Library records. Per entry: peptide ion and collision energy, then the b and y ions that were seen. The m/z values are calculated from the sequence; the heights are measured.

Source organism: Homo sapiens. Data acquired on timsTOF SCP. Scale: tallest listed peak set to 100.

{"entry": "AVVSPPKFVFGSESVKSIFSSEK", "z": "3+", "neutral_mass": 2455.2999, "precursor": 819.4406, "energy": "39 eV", "ms2": [[270.181, 54, "b3"], [276.155, 26, "y2"], [340.211, 35, "b7++"], [357.213, 37, "b4"], [363.187, 49, "y3"], [399.206, 42, "y7++"], [450.219, 100, "y4"], [454.266, 9, "b5"], [463.253, 30, "y8++"], [551.319, 26, "b6"], [556.303, 46, "y10++"], [565.324, 28, "b11++"], [597.288, 28, "y5"], [620.825, 34, "y11++"], [664.341, 35, "y12++"], [692.851, 23, "y13++"], [716.877, 61, "b14++"], [766.386, 25, "y14++"], [797.404, 50, "y7"], [826.482, 14, "b8"], [889.454, 17, "y16++"], [925.499, 18, "y8"], [930.517, 32, "b18++"], [1002.028, 22, "y18++"], [1050.554, 8, "y19++"], [1111.599, 15, "y10"], [1143.604, 26, "y21++"], [1432.747, 18, "b14"], [1531.764, 26, "y14"]]}

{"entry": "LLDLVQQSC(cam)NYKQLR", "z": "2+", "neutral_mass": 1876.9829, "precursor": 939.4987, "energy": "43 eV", "ms2": [[288.203, 40, "y2"], [342.202, 100, "b3"], [416.262, 58, "y3"], [455.286, 7, "b4"], [544.357, 53, "y4"], [554.355, 35, "b5"], [682.413, 37, "b6"], [810.472, 23, "b7"], [821.463, 18, "y6"], [1068.526, 41, "y8"], [1324.643, 7, "y10"]]}

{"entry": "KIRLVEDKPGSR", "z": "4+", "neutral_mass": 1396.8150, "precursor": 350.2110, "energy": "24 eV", "ms2": [[262.151, 33, "y2"], [319.172, 100, "y3"], [416.225, 53, "y4"], [511.371, 29, "b4"], [610.440, 30, "b5"], [739.482, 42, "b6"], [854.509, 26, "b7"]]}

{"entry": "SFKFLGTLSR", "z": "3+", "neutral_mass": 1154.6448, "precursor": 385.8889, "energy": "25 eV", "ms2": [[262.151, 78, "y2"], [375.235, 91, "y3"], [476.283, 24, "y4"], [510.271, 100, "b4"], [533.304, 58, "y5"], [646.388, 27, "y6"]]}